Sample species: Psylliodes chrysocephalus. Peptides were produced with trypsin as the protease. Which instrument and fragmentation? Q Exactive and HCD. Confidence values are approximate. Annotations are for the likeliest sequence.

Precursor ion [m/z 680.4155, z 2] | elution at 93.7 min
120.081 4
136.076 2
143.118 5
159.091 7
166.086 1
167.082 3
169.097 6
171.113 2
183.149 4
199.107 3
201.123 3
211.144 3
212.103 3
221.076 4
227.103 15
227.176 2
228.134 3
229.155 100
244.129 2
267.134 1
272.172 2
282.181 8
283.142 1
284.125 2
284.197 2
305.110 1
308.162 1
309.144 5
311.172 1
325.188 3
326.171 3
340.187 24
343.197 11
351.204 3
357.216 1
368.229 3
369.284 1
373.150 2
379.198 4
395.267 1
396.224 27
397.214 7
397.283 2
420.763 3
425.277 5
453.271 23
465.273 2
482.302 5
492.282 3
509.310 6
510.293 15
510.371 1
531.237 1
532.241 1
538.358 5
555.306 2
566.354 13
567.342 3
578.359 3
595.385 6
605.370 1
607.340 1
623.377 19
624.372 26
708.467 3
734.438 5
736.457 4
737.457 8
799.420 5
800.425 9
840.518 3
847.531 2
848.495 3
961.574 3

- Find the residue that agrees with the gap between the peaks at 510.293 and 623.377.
  Gap 113.084: leucine or isoleucine (L/I), residue mass 113.084.

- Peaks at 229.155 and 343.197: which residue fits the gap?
  The gap equals 114.042 and corresponds to asparagine (N), which has a residue mass of 114.043.

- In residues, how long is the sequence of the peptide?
  A total of 13 residues.

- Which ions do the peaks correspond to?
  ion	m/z
y2	229.155
y3	343.197
y6	624.372
y7	737.457
b2	171.113
b5	510.293
b6	623.377
b7	736.457
y2-H2O	211.144
y3-H2O	325.188
y3-NH3	326.171
y6-NH3	607.340
b4-H2O	379.198
b5-H2O	492.282
b6-H2O	605.370
a2	143.118
a5	482.302
a6	595.385
a7	708.467
internal PA	169.097
internal PE-CO	199.107
internal NP	212.103
internal PE	227.103
internal LL	227.176
internal LN	228.134
internal IPA	282.181
internal IPE	340.187
internal LIPA	395.267
internal PALN	396.224
internal IPEL	453.271
internal PELLI	566.354

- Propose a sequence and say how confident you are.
    GIPELLIPALNPL | 0.99

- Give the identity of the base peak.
  The peak at m/z 229.155 is y2: the last 2 residues (PL), charge 1+.

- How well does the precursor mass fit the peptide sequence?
  The error is -0.7 ppm relative to the theoretical m/z of 680.4159.